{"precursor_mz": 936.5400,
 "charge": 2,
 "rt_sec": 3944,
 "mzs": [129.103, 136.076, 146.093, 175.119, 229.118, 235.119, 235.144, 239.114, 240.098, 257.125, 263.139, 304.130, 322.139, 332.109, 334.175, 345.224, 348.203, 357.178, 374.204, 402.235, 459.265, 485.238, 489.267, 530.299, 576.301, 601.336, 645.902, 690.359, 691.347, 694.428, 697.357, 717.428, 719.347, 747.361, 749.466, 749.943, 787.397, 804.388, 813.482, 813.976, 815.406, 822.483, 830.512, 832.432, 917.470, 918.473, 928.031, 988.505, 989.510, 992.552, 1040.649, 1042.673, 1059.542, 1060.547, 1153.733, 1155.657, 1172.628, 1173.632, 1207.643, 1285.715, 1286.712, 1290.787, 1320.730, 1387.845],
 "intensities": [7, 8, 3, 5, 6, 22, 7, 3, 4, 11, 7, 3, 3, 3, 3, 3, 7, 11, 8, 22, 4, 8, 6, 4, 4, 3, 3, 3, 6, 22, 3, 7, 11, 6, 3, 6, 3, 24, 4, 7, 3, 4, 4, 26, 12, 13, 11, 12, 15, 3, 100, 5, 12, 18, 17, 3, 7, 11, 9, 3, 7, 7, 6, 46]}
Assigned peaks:
y1: 175.119
b2: 229.118
internal-PH: 235.119
internal-QQ: 257.125
y3: 345.224
internal-PHL: 348.203
b3: 357.178
b4: 485.238
y12 2+: 645.902
y13 2+: 694.428
y7: 717.428
b6: 719.347
y14-NH3 2+: 749.943
y8-NH3: 813.482
y15-NH3 2+: 813.976
b7-NH3: 815.406
y15 2+: 822.483
y8: 830.512
b7: 832.432
parent-NH3 2+: 928.031
y10: 1040.649
y11: 1153.733
b10: 1155.657
y12: 1290.787
y13: 1387.845
Sequence: VEQQPHLPLLSTLAGIR 99%
Mass error: +1.4 ppm
Source protein: Epithelial sodium channel subunit delta (SCNN1D, P51172)
Residues whose order the peaks leave open: V1-E2, P8-L9, S11-A14, G15-I16

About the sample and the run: The sample analysed here came from Homo sapiens. The sample was digested using trypsin. Fragmentation was done with HCD.